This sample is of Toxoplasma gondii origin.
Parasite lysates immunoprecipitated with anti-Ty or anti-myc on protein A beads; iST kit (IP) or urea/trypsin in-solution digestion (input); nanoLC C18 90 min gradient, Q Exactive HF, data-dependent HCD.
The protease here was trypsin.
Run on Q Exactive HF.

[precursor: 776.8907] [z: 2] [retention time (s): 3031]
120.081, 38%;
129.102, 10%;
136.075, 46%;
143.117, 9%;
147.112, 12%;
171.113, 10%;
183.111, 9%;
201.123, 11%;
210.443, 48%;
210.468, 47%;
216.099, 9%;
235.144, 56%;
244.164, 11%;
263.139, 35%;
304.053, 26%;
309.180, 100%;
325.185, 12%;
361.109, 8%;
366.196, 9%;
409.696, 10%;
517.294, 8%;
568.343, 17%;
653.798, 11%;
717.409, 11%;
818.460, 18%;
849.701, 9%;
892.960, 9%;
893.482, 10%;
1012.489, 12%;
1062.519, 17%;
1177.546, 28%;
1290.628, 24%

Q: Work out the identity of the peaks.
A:
a(2)+	235.144
imm(Y)	136.075
b(2)+	263.139
y(10)+	1177.546
y(11)+	1290.628
y(7)+	818.460
y(9)+	1062.519
y(1)+	147.112
y(6)+	717.409
y(1)-H2O+	129.102
y(4)+	517.294

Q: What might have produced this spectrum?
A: VYLDDETTVEQLK
Confidence in the match: 0.99